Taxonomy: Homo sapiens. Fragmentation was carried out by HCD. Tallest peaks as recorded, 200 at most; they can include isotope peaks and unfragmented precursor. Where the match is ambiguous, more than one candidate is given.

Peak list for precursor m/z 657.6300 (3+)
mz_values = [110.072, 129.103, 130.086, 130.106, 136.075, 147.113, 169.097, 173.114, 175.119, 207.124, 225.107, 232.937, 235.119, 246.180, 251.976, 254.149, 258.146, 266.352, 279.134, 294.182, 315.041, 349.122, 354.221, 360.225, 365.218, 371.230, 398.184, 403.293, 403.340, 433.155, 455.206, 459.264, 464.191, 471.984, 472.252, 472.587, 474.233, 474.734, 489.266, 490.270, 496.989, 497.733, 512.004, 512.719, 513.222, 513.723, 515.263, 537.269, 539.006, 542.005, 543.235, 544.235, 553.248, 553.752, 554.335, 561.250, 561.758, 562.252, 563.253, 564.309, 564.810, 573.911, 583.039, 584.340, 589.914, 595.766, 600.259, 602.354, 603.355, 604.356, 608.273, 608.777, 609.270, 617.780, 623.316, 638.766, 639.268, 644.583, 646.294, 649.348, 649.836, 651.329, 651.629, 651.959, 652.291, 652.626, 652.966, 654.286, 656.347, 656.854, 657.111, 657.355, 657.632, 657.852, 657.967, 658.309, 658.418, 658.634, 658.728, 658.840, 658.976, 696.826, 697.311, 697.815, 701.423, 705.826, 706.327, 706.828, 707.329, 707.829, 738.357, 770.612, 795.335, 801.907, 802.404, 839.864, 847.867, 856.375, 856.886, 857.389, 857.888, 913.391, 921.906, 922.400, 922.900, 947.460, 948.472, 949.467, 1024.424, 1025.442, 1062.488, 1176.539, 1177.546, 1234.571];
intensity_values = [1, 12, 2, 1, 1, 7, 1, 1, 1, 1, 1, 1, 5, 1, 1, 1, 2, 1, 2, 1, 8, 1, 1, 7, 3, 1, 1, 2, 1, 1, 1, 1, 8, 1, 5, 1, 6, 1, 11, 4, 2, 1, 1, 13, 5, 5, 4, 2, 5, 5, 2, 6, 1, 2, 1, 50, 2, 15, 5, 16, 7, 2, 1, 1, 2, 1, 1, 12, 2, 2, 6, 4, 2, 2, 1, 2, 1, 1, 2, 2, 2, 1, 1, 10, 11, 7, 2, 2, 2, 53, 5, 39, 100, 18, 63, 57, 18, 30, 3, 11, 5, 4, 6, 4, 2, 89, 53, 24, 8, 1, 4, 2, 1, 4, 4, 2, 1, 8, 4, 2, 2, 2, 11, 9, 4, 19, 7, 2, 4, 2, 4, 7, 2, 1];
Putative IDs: {"KMWDPHNDPNAQGDAFK": "secure, 99%"}
Modified residues: none
Precursor error: -3.0 ppm
Intensity explained: 58%
Backbone bonds with an ion: 10 of 16
Protein match: U1 small nuclear ribonucleoprotein 70 kDa (SNRNP70, P08621)
Taxon: Homo sapiens
Stretches of unproven order: W3-D4, P5-H6, P9-Q12, G13-D14
Fragment matches:
110.072,imm(H)
129.103,y1-H2O
130.086,y1-NH3
130.106,y1-H2O isotope
147.113,y1
207.124,internal-PH-CO
235.119,internal-PH
294.182,y2
365.218,y3
398.184,b6^2
433.155,internal-MWD
455.206,b7^2
464.191,internal-DPHN
474.233,y9^2
474.734,y9^2 isotope
512.719,b8^2
513.222,b8^2 isotope
513.723,b8^2 2nd isotope
537.269,y5
543.235,b4-H2O
561.250,b4
562.252,b4 isotope
563.253,b4 2nd isotope
651.629,p-H2O^3
651.959,p-NH3^3
652.291,p-NH3^3 isotope
652.626,p-NH3^3 2nd isotope
652.966,p-NH3^3 3rd isotope
657.632,p^3
657.967,p^3 isotope
696.826,y13-H2O^2
697.311,y13-NH3^2
697.815,y13-NH3^2 isotope
705.826,y13^2
706.327,y13^2 isotope
706.828,y13^2 2nd isotope
707.329,y13^2 3rd isotope
795.335,b14-NH3^2
847.867,y15-NH3^2
856.375,y15^2
913.391,y16-NH3^2
921.906,y16^2
922.400,y16^2 isotope
922.900,y16^2 2nd isotope
947.460,y9
1024.424,b8
1062.488,y10
1176.539,y11
1177.546,y11 isotope